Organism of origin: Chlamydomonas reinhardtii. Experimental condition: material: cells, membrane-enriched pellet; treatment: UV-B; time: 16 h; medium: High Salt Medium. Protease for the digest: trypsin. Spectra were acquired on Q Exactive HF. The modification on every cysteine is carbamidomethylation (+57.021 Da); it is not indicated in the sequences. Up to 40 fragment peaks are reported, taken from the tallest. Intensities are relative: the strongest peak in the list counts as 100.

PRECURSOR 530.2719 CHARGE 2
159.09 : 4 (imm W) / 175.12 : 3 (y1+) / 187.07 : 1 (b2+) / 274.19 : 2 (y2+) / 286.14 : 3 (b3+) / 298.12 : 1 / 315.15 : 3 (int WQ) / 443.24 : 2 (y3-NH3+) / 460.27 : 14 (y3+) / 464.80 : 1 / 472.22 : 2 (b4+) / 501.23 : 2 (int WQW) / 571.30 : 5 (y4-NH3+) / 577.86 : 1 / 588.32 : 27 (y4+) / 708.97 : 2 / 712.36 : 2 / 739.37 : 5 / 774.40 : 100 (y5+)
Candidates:
1. (+27.99)-SAVWQWVR, probability 85%
Formula: C50H70N14O12; Calculated mass: 1058.5298 Da; Precursor mass error: -0.5 ppm; Bonds covered: 6 of 7; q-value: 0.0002; Protein: Malate synthase (MS1, Q6X898); Position in protein: 462-469; Precursor neutral mass: 1058.529 Da